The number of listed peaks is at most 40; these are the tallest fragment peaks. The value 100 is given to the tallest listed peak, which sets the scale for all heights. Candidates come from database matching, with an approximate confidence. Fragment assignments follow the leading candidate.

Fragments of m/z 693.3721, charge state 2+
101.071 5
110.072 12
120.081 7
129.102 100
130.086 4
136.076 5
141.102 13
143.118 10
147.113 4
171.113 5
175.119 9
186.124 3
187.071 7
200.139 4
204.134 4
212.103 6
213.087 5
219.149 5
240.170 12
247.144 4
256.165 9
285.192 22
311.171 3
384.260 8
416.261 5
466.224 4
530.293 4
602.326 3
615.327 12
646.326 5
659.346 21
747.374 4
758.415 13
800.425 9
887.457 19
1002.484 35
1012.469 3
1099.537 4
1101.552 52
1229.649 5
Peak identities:
a_1 129.102
int. LG-CO 143.118
int. LG 171.113
y_1 175.119
int. GE 187.071
b_2 285.192
b_3 384.260
y_4 416.261
y_6 602.326
y_12 2+ 615.327
y_7 659.346
y_8 758.415
y_9 887.457
y_10 1002.484
y_11 1101.552
y_12 1229.649
Call: (+57.02)-VKVDEVGGEALGR
Certainty: 0.85
Next best: something unlisted - 0.15
PTMs: carbamidomethylation on the N-terminus
Formula: C58H100N18O21
Monoisotopic mass: 1384.7310 Da
Error: -1.0 ppm
Bonds covered: 9 of 12
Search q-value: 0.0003
Residues the ladder does not order: G8-E9, A10-G12

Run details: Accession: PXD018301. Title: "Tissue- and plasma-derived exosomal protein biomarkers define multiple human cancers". The study's record names Homo sapiens and Mus musculus. Sample conditions: strain: 4T1 (breast cancer cell line); material: exosomes from cell culture supernatant; extract: sequential ultracentrifugation, tryptic digest. Enzymatic digestion was performed using trypsin. Ions fragmented via HCD.